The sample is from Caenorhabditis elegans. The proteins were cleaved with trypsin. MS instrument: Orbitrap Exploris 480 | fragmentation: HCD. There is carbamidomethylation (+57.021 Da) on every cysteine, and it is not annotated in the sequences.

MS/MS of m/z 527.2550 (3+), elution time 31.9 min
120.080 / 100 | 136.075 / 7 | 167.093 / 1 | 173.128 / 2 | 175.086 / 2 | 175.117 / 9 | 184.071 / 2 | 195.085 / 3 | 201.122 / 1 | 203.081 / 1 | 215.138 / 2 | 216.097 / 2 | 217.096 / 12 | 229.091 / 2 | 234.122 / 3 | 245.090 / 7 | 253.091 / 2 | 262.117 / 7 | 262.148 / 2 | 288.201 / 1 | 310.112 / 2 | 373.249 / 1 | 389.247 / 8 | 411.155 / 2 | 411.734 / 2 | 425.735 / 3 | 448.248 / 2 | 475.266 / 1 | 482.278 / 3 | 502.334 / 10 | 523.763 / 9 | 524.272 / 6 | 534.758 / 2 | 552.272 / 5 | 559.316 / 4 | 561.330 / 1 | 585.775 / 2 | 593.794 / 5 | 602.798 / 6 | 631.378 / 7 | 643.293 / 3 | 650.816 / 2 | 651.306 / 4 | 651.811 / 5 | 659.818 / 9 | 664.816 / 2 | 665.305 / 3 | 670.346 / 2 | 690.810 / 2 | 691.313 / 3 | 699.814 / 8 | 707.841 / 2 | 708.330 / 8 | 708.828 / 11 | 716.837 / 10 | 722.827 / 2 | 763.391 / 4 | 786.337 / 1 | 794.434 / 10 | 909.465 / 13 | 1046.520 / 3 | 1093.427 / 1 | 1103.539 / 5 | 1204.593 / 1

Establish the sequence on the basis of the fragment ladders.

Given a precursor m/z of 527.2550 and a charge of 3+, the neutral mass equals 1578.743 Da.

y series, read from the C-terminus, beginning at water plus a proton (19.018):
y1 175.117: +156.099 = R
y2 288.201: +113.084 = L/I
y3 389.247: +101.046 = T
y4 502.334: +113.087 = L/I
y5 631.378: +129.044 = E
y6 794.434: +163.056 = Y
y7 909.465: +115.031 = D
y8 1046.520: +137.055 = H
y9 1103.539: +57.019 = G
y10 1204.593: +101.054 = T
Remainder from the last y ion to MH+: 375.16 = an unassigned stretch

From these steps alone: <375.16>TGHDYELTLR. L is written for L/I.

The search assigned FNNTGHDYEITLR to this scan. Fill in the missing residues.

Gap 375.16 -> FNN (375.154)
Total: 1578.743 Da calculated, 1578.743 Da from the precursor.

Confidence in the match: near certain
Assigned peaks: y1 175.117, y2 288.201, y3 389.247, y4 502.334, y5 631.378, y6 794.434, y7 909.465, y8 1046.520, y8++ 523.763, y9 1103.539, y9++ 552.272, y10 1204.593, y10++ 602.798, y11++ 659.818, y12++ 716.837, b2 262.117, y10-H2O++ 593.794, y11-H2O++ 650.816, y11-NH3++ 651.306, y12-H2O++ 707.841, y12-NH3++ 708.330, b2-NH3 245.090, a2 234.122, internal GH-CO 167.093, internal GH 195.085, internal IT 215.138, internal NT 216.097, internal NN 229.091, internal HD 253.091, internal GHD 310.112, imm. F 120.080, imm. Y 136.075, y11-NH3++ iso1 651.811, y12-NH3++ iso1 708.828